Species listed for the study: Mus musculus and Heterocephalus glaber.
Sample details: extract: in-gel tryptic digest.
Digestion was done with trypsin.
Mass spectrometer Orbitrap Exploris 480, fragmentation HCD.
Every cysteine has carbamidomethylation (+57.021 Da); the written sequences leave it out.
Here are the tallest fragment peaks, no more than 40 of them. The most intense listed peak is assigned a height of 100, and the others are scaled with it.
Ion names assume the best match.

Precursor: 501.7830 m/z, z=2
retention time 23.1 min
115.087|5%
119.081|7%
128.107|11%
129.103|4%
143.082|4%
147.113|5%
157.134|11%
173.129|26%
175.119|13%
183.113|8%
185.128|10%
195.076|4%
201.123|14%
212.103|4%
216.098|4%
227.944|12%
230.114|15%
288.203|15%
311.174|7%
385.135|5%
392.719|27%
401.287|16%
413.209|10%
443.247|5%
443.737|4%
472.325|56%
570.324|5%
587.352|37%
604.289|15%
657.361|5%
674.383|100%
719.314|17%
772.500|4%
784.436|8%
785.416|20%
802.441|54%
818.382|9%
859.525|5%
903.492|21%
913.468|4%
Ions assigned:
ion	m/z
y1	175.12
y2	288.20
y3	401.29
y4	472.33
y5	587.35
y6	674.38
y7	802.44
y8	903.49
b2	201.12
y5-NH3	570.32
y6-NH3	657.36
y7-H2O	784.44
y7-NH3	785.42
y7-H2O++	392.72
y8-H2O++	443.25
y8-NH3++	443.74
b2-H2O	183.11
b3-H2O	311.17
a2	173.13
AI-CO internal	157.13
AI internal	185.13
TQ-H2O internal	212.10
QS internal	216.10
TQ internal	230.11
Proposed peptide: VTQSN[Deamidated]AILR
Confidence: almost certain, 99%
PTMs: deamidation on N5 | Molecular formula: C42H75N13O15 | Calculated monoisotopic mass: 1001.5506 Da | Precursor mass error: +0.9 ppm | Explained intensity: 80% | Bonds covered: 8 of 8 | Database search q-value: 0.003 | Observed mass: 1001.551 Da | Residues whose order the peaks leave open: none